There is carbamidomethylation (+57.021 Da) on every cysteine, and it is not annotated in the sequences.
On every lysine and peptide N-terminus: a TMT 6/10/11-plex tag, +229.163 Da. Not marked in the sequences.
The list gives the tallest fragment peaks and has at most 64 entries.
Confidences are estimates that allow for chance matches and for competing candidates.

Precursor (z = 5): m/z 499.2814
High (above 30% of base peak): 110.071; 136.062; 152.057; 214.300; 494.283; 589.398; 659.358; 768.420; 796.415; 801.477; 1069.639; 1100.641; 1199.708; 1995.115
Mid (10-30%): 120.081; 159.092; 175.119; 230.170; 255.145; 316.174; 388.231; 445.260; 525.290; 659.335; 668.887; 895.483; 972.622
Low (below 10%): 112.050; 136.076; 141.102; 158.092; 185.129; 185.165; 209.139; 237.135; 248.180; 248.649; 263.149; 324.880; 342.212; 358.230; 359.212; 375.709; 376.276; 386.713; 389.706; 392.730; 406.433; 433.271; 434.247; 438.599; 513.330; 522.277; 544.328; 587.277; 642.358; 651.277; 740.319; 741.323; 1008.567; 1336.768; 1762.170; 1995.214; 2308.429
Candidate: EYHLAINKEPNSLHGGVR (0.90)
PTMs: only the fixed ones
Molecular formula: C105[13C]8H180N30[15N]2O31
Monoisotopic mass: 2491.3701 Da
Cleavages seen: 7 of 17
Protein: Galactose mutarotase (GALM, Q96C23)
Protein positions: 94-111
Taxon: Homo sapiens
Observed mass: 2491.371 Da
Fragment annotation:
110.071 → immonium H
494.283 → a2
230.170 → intact tag
175.119 → y1
659.335 → b3
388.231 → y4
525.290 → y5
359.212 → b1
263.149 → y5++
136.076 → immonium Y
386.713 → b4++
522.277 → b2
158.092 → y1-NH3

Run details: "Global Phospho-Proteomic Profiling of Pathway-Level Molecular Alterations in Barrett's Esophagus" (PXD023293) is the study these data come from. Taxonomy: Homo sapiens. Sample details: material: esophageal biopsy; multiplexed: Barrett's esophagus, paired adjacent normal and non-Barrett's control biopsies. Cleavage enzyme: trypsin. Instrument = Q Exactive HF-X. Fragment m/z values are singly charged equivalents where a charge could be assigned, and as recorded otherwise.